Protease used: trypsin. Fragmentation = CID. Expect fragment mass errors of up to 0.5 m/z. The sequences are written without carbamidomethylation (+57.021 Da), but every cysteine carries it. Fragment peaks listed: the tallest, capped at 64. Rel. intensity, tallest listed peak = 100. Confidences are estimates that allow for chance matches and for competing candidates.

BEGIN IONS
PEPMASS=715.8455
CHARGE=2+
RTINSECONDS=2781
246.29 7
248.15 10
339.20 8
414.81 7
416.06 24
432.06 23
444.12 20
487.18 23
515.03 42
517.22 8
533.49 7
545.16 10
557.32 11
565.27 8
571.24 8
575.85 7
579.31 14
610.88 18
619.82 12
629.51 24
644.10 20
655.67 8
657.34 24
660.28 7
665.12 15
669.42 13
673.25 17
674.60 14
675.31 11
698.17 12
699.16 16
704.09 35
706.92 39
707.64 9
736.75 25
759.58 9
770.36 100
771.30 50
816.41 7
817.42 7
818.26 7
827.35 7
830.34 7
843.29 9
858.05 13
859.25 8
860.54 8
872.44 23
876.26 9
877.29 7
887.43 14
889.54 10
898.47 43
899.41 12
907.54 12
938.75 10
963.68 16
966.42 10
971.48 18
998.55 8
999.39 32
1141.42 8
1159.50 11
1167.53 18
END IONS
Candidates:
* ECSGVQPQLWAR - 99%
Molecular formula: C61H95N19O19S | Theoretical neutral mass: 1429.6772 Da | Precursor mass error: -0.5 ppm | Bonds covered: 7 of 11 | Observed mass: 1429.676 Da
Peak annotations: 246.29: y2, 432.06: y3, 545.16: y4, 673.25: y5, 770.36: y6, 898.47: y7, 1141.42: y10, 571.24: y10^2, 999.39: b9, 416.06: b4-18, 515.03: b5-18, 644.10: b6-17, 1167.53: b10-18, 706.92: parent-18^2, 771.30: y6 isotope, 899.41: y7 isotope